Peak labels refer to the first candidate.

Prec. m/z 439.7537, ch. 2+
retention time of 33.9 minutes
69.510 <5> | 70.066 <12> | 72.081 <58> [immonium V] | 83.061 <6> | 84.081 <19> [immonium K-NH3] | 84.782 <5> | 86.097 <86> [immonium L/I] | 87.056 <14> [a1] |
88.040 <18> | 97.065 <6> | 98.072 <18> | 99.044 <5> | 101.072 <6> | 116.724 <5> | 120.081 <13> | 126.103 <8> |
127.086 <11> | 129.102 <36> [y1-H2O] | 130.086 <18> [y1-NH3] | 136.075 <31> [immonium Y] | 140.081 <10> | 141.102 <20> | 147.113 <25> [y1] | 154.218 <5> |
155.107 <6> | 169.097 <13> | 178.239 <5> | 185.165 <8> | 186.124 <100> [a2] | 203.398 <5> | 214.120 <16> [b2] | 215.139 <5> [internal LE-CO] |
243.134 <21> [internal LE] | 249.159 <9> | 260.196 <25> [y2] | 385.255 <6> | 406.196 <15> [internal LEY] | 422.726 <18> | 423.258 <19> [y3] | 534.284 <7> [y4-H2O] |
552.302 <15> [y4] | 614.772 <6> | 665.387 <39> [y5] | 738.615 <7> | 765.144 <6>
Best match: NVLEYLK
Confidence: secure, 99%
Modifications: none
Theoretical neutral mass: 877.4909 Da
Precursor mass error: +2.2 ppm
Matched intensity: 69%
Bonds covered: 5 of 6
Protein's organism: Anaerostipes caccae
Observed mass: 877.493 Da

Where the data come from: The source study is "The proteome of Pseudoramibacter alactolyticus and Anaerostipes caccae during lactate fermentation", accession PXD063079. The study covers Anaerostipes caccae and Pseudoramibacter alactolyticus. Recorded for this sample: material: cells; time: mid-exponential phase. Proteolysis was carried out with trypsin. Acquisition details: instrument Q Exactive, fragmentation HCD.